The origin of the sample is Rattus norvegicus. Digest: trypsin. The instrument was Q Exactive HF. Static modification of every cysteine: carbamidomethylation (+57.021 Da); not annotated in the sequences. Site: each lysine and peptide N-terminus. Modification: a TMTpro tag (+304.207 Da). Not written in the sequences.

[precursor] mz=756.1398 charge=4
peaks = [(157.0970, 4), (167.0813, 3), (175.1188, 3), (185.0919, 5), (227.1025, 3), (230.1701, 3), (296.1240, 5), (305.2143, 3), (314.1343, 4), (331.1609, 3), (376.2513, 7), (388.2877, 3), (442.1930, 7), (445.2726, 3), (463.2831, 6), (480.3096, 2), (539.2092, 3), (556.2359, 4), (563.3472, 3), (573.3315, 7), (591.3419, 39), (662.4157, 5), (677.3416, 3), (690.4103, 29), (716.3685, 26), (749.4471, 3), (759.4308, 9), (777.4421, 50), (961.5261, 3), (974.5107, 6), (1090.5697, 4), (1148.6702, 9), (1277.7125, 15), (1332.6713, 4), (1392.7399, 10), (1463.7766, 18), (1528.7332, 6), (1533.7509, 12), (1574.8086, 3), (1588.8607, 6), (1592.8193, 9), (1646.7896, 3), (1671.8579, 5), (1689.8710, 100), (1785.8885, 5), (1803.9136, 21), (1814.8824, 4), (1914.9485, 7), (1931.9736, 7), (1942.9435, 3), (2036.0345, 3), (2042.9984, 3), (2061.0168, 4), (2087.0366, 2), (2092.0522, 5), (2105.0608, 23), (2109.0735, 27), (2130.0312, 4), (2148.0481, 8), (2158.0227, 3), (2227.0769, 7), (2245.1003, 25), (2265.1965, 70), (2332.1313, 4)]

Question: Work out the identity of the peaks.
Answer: {"y1 +R": 175.1188, "y7": 716.3685, "y8 +K": 1148.6702, "y9 +E": 1277.7125, "y10 +D": 1392.7399, "y11 +A": 1463.7766, "y12 +E": 1592.8193, "y13 +P": 1689.8710, "y14 +N": 1803.9136, "y15 +Q": 1931.9736, "y16 +E": 2061.0168, "y17 +S": 2148.0481, "y18 +P": 2245.1003, "y19 +S": 2332.1313, "b1 +A": 376.2513, "b2 +S": 463.2831, "b3 +Q": 591.3419, "b4 +V": 690.4103, "b5 +S": 777.4421, "b7 +PS": 961.5261, "b8 +E": 1090.5697, "b10 +QN": 1332.6713, "y12-H2O": 1574.8086, "y13-H2O": 1671.8579, "y14-H2O": 1785.8885, "y15-NH3": 1914.9485, "y16-H2O": 2042.9984, "y17-H2O": 2130.0312, "y18-H2O": 2227.0769, "b2-H2O": 445.2726, "b3-H2O": 573.3315, "b5-H2O": 759.4308, "a3": 563.3472, "a4": 662.4157, "a5": 749.4471, "SP-CO internal": 157.0970, "SP-H2O internal": 167.0813, "SP internal": 185.0919, "PE internal": 227.1025, "PSE-H2O internal": 296.1240, "PSE internal": 314.1343, "PSEQ internal": 442.1930, "PSEQN internal": 556.2359, "PEADEK internal": 974.5107, "whole tag": 305.2143}

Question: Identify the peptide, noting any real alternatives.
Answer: ASQVSPSEQNPEADEKPSGQATR (prob. 0.99)

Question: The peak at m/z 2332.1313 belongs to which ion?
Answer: What appears at m/z 2332.1313 is y19, namely the last 19 residues (SPSEQNPEADEKPSGQATR), charge 1+.

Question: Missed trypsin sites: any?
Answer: There are none.

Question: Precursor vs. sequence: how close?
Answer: That is an error of +0.2 ppm, since the calculated m/z is 756.1397.

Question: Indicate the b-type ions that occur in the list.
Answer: b1, b2, b3, b4, b5, b7, b8 and b10.